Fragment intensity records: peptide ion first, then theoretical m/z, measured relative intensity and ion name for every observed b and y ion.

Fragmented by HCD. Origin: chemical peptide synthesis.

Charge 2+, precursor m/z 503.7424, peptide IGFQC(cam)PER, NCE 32
171.113[11] (b2)|175.119[16] (y1)|281.126[1] (y4^2+)|304.162[1] (y2)
318.181[4] (b3)|345.155[5] (y5^2+)|401.214[35] (y3)|418.690[7] (y6^2+)
446.240[3] (b4)|561.245[53] (y4)|606.270[1] (b5)|689.304[40] (y5)
836.372[24] (y6)|893.393[100] (y7)

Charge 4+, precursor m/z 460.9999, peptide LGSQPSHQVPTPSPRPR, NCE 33
171.113[21] (b2)|175.119[9] (y1)|258.145[4] (b3)|263.166[3] (y4^2+)
272.172[5] (y2)|354.177[2] (b7^2+)|355.209[19] (y6^2+)|386.203[2] (b4)
405.733[6] (y7^2+)|418.206[1] (b8^2+)|424.570[36] (y11^3+)|453.581[9] (y12^3+)
454.259[68] (y8^2+)|485.932[69] (y13^3+)|503.793[32] (y9^2+)|525.326[5] (y4)
556.294[1] (b16^3+)|557.629[4] (y15^3+)|567.823[30] (y10^2+)|576.636[41] (y16^3+)
636.352[25] (y11^2+)|679.868[23] (y12^2+)|707.360[5] (b14^2+)|709.410[16] (y6)
728.394[100] (y13^2+)|810.458[2] (y7)|907.511[16] (y8)|1006.579[2] (y9)
1134.638[2] (y10)

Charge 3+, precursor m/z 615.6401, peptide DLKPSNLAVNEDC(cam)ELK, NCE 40
147.113[35] (y1)|229.118[10] (b2)|260.197[37] (y2)|357.213[9] (b3)
389.239[9] (y3)|549.270[40] (y4)|655.341[100] (b6)|664.297[25] (y5)
768.425[33] (b7)|793.340[21] (y6)|839.462[19] (b8)|907.383[55] (y7)
1006.451[25] (y8)|1077.488[2] (y9)

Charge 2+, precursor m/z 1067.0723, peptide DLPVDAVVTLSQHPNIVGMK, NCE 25
147.113[3] (y1)|229.118[1] (b2)|278.153[1] (y2)|326.171[6] (b3)
335.175[26] (y3)|425.239[4] (b4)|434.243[13] (y4)|540.266[4] (b5)
547.327[3] (y5)|611.304[22] (b6)|662.856[2] (y12^2+)|710.372[33] (b7)
712.390[5] (y13^2+)|758.423[51] (y7)|761.924[4] (y14^2+)|797.443[20] (y15^2+)
809.440[24] (b8)|854.956[11] (y16^2+)|895.482[32] (y8)|899.989[3] (b17^2+)
910.488[11] (b9)|928.499[2] (b18^2+)|953.017[100] (y18^2+)|994.019[4] (b19^2+)
1009.559[26] (y19^2+)|1023.540[20] (y9)|1110.572[44] (y10)|1223.656[16] (y11)
1324.704[29] (y12)|1375.722[12] (b13)|1423.773[15] (y13)|1522.841[2] (y14)

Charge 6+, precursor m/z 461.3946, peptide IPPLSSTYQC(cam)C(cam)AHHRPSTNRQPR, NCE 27
175.119[5] (y1)|211.144[21] (b2)|308.197[15] (b3)|416.894[16] (y10^3+)
421.281[9] (b4)|462.580[24] (y11^3+)|478.257[9] (y8^2+)|486.259[13] (y12^3+)
539.603[37] (y13^3+)|592.946[100] (y14^3+)|595.345[8] (b6)|635.632[51] (y15^3+)
635.966[61] (b16^3+)|689.987[11] (y16^3+)

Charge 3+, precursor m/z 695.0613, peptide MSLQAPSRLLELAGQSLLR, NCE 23
175.119[7] (y1)|219.080[5] (b2)|288.203[5] (y2)|308.692[2] (y5^2+)
332.164[3] (b3)|372.722[3] (y7^2+)|401.287[4] (y3)|429.264[10] (y8^2+)
436.226[2] (b8^2+)|460.222[12] (b4)|488.319[11] (y4)|492.768[9] (b9^2+)
531.260[16] (b5)|549.310[15] (b10^2+)|613.832[49] (b11^2+)|616.378[11] (y5)
670.374[56] (b12^2+)|673.399[94] (y6)|705.892[54] (b13^2+)|734.403[12] (b14^2+)
744.436[43] (y7)|776.962[100] (y14^2+)|798.432[9] (b15^2+)|812.481[67] (y15^2+)
841.948[7] (b16^2+)|857.520[14] (y8)|876.510[44] (y16^2+)|898.490[3] (b17^2+)
933.052[15] (y17^2+)|955.032[10] (b18^2+)|976.568[14] (y18^2+)|984.530[6] (b9)
986.563[17] (y9)|1097.614[4] (b10)|1226.656[11] (b11)

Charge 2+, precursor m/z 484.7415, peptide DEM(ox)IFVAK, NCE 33
147.113[60] (y1)|218.150[100] (y2)|245.077[49] (b2)|317.218[56] (y3)
362.707[3] (y6^2+)|392.112[58] (b3)|427.228[1] (y7^2+)|464.287[86] (y4)
505.196[11] (b4)|577.371[69] (y5)|652.265[4] (b5)|724.406[43] (y6)

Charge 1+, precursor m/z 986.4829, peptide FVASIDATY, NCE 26
182.081[2] (y1)|247.144[60] (b2)|283.129[16] (y2)|318.181[72] (b3)
354.166[6] (y3)|405.213[83] (b4)|469.193[9] (y4)|518.297[29] (b5)
582.277[19] (y5)|633.324[100] (b6)|669.309[17] (y6)|704.361[44] (b7)
740.346[20] (y7)|805.409[42] (b8)|839.415[2] (y8)

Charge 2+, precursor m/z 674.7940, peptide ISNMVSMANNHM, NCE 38
150.058[18] (y1)|201.123[52] (b2)|287.117[95] (y2)|315.166[100] (b3)
401.160[34] (y3)|446.207[13] (b4)|515.203[33] (y4)|586.240[51] (y5)
717.281[21] (y6)|804.313[78] (y7)|903.381[40] (y8)|1034.422[6] (y9)

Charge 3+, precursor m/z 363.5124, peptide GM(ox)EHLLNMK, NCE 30
147.113[100] (y1)|205.064[3] (b2)|278.153[27] (y2)|378.215[21] (y6^2+)
392.196[49] (y3)|442.737[2] (y7^2+)|471.166[7] (b4)|505.280[45] (y4)
516.254[4] (y8^2+)|618.364[30] (y5)|697.334[2] (b6)

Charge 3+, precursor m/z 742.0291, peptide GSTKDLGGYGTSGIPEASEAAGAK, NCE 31
145.061[1] (b2)|147.113[1] (y1)|218.150[1] (y2)|246.108[1] (b3)
275.171[2] (y3)|346.208[3] (y4)|417.246[4] (y5)|440.214[1] (b9^2+)
465.730[54] (y10^2+)|468.725[1] (b10^2+)|489.230[2] (b5)|519.249[3] (b11^2+)
522.272[1] (y11^2+)|546.288[2] (y6)|591.275[2] (b13^2+)|602.314[4] (b6)
633.320[6] (y7)|647.817[1] (b14^2+)|659.336[2] (b7)|704.357[16] (y8)
716.357[4] (b8)|833.400[8] (y9)|879.421[6] (b9)|904.421[1] (b19^2+)
930.453[100] (y10)|936.442[5] (b10)|1037.490[2] (b11)|1043.537[1] (y11)
1100.558[3] (y12)|1124.522[1] (b12)|1181.543[18] (b13)|1187.590[2] (y13)
1294.627[8] (b14)

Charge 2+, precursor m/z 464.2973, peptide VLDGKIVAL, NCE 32
132.102[41] (y1)|203.139[27] (y2)|213.160[54] (b2)|257.155[1] (b5^2+)
302.207[3] (y3)|328.187[6] (b3)|385.208[3] (b4)|414.763[1] (y8^2+)
415.292[2] (y4)|513.303[100] (b5)|543.386[4] (y5)|600.408[20] (y6)
626.387[45] (b6)|715.435[63] (y7)|725.456[12] (b7)|796.493[8] (b8)
828.519[19] (y8)

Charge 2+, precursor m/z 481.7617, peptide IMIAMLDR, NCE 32
175.119[18] (y1)|245.132[36] (b2)|267.639[1] (y4^2+)|290.146[3] (y2)
358.216[3] (b3)|359.699[1] (y6^2+)|403.230[7] (y3)|429.253[1] (b4)
534.270[22] (y4)|605.308[61] (y5)|718.392[100] (y6)|849.432[27] (y7)

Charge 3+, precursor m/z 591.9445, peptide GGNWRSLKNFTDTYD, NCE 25
134.045[77] (y1)|297.108[38] (y2)|571.274[9] (b5)|580.802[8] (b10^2+)
631.325[17] (b11^2+)|680.331[7] (y11^2+)|688.839[61] (b12^2+)|739.363[100] (b13^2+)
771.390[24] (b7)|820.894[32] (b14^2+)